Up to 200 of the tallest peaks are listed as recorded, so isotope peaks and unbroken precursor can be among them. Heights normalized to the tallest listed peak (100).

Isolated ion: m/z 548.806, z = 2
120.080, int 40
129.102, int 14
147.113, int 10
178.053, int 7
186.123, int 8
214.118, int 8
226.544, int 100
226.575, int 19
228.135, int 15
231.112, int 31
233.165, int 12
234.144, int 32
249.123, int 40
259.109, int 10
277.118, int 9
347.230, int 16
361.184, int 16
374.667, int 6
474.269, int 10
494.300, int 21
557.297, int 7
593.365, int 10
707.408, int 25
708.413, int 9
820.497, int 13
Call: EFLNVFISK
Estimated confidence: 99%
PTMs: none
Intensity explained: 59%
Cleavages seen: 7 of 8
Protein match: Ig-like domain (Group 3) (CBS1_04245, A0ABX5QRR5)
Protein positions: 170-178
Peaks accounted for: 147.113 is y1, 234.144 is y2, 347.230 is y3, 494.300 is y4, 593.365 is y5, 707.408 is y6, 820.497 is y7, 277.118 is b2, 129.102 is y1-18, 259.109 is b2-18, 249.123 is a2, 186.123 is internal-NV-28, 214.118 is internal-NV, 228.135 is internal-LN, 474.269 is internal-FLNV, 120.080 is immonium F, 708.413 is y6 13C

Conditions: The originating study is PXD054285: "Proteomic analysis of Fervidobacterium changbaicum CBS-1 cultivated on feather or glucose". The origin of the sample is Fervidobacterium changbaicum. Comparative shotgun proteomics of the thermophilic bacterium Fervidobacterium changbaicum CBS-1 grown anaerobically on chicken feather or glucose as sole carbon source. Cellular proteome and exoproteome were analysed to find enzymes involved in feather keratin degradation. The sample: strain: CBS-1; genome: CP026721. The digest was prepared with trypsin. Instrument for these spectra: Orbitrap Exploris 480.